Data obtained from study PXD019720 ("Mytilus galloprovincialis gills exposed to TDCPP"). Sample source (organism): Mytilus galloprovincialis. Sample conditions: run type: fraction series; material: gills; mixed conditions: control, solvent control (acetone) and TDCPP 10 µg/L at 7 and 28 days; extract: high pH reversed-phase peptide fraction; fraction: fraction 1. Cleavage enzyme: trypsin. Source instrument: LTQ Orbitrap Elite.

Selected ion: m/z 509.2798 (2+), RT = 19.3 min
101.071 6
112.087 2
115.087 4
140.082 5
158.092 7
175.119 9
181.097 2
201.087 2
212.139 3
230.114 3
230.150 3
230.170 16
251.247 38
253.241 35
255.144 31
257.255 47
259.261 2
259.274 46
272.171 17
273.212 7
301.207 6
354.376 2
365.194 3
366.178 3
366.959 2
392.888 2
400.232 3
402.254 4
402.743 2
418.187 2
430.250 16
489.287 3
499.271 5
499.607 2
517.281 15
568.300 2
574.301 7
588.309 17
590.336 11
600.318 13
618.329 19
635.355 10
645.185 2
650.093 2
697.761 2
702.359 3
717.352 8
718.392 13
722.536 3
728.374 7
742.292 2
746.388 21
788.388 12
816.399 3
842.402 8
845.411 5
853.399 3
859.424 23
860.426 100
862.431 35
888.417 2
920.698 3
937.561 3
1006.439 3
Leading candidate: (tmt)-AESTQPR
Reliability: 0.99
Monoisotopic mass: 1016.5454 Da; Matched intensity: 37%; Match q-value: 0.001; Protein: 14-3-3 protein epsilon (MGAL_10B073787, A0A8B6CCD5); Protein positions: 77-83
Ions assigned: y2-NH3+ 255.14 | b5+ 746.39 | b4+ 618.33 | y5+ 588.31 | y2+ 272.17 | cleaved tag 230.17 | b2+ 430.25 | b3+ 517.28 | b4-H2O+ 600.32 | a5+ 718.39 | a4+ 590.34 | y1+ 175.12 | y6+ 717.35 | y1-NH3+ 158.09 | b5-H2O+ 728.37 | a1+ 273.21 | immonium Q 101.07 | b1+ 301.21 | b3-H2O+ 499.27 | a2+ 402.25 | y3+ 400.23 | a3+ 489.29 | immonium R-NH3 112.09